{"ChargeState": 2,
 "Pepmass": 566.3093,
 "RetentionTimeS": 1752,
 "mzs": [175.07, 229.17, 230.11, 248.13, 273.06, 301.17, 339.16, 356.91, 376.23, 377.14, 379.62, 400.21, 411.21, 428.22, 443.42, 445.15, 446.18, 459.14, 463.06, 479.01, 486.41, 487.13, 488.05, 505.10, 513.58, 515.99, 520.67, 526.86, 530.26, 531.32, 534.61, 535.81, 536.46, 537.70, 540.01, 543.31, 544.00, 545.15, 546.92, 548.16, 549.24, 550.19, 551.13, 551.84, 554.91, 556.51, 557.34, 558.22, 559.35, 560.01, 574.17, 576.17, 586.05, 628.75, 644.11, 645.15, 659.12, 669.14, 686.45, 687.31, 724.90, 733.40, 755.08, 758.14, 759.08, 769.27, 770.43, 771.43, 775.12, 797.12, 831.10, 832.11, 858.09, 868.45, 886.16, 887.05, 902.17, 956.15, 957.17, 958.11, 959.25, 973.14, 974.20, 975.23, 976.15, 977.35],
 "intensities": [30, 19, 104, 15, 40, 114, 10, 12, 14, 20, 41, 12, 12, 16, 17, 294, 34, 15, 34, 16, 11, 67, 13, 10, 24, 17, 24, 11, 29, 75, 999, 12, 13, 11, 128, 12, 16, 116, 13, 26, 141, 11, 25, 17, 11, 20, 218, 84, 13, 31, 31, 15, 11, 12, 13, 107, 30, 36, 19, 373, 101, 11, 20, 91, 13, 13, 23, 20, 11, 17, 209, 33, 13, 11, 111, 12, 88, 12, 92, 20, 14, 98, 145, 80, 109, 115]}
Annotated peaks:
y1 +R: 175.07
y4 +AQA: 445.15
y5 +E: 574.17
y6 +A: 645.15
y7 +W: 831.10
b1 +[+229.1629]-A: 301.17
b2 +W: 487.13
b4 +AE: 687.31
b5 +A: 758.14
b6 +Q: 886.16
b7 +A: 957.17
b3-H2O: 540.01
b4-H2O: 669.14
a1: 273.06
a3: 530.26
parent-H2O(2+): 557.34
y4 isotope: 446.18
b2 isotope: 488.05
b5 isotope: 759.08
y7 isotope: 832.11
b6 isotope: 887.05
b7 isotope: 958.11
Interpretation: [+229.1629]-AWAEAQAR
Probability correct: 99%
PTMs: a TMT 6/10/11-plex tag on the N-terminus; Elemental formula: C47[13C]4H79N14[15N]O14; Calculated monoisotopic mass: 1130.6035 Da; Mass error: +0.4 ppm; Explained intensity: 40%; Cleavages seen: 7 of 7; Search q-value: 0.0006; Protein match: LIM domain only 7 (Lmo7, A0AAQ4VMW3); Protein positions: 1381-1388; Protein's organism: Mus musculus; Neutral mass: 1130.604 Da

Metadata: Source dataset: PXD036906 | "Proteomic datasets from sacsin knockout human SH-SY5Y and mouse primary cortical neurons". Material from Mus musculus was analysed. Proteins were cut into peptides with trypsin. Fragmented by CID. MS2 resolution: low (0.5 m/z tolerance).